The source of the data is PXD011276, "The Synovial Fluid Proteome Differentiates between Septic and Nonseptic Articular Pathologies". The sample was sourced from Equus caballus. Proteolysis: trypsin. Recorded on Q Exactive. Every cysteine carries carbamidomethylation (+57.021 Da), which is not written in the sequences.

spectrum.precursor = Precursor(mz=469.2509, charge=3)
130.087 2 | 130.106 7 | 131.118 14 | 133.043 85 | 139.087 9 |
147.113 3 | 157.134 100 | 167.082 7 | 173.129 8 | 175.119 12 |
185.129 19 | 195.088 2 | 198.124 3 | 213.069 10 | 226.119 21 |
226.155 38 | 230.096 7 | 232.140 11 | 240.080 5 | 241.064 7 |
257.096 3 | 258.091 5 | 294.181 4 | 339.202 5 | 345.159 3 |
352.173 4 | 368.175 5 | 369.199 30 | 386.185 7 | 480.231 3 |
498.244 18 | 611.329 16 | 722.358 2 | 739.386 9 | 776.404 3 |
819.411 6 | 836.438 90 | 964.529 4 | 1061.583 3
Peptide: ALCPKPQIEHGR
Certainty: 0.99
Next best: n/a
Mods: only the fixed ones | Theoretical neutral mass: 1404.7296 Da | Precursor error: +0.9 ppm | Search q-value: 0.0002
Fragment matches: 157.134 -> a2; 836.438 -> y7; 133.043 -> C(cam) immonium; 226.155 -> int(PK); 369.199 -> y3; 226.119 -> int(PQ); 185.129 -> b2; 498.244 -> y4; 611.329 -> y5; 175.119 -> y1; 232.140 -> y2; 739.386 -> y6; 386.185 -> int(CPK); 230.096 -> int(CP-28); 819.411 -> y7-17; 258.091 -> int(CP); 339.202 -> int(PQI); 352.173 -> y3-17; 964.529 -> y8; 345.159 -> b3; 198.124 -> int(PQ-28); 480.231 -> y4-18; 1061.583 -> y9; 722.358 -> y6-17; 195.088 -> int(HG)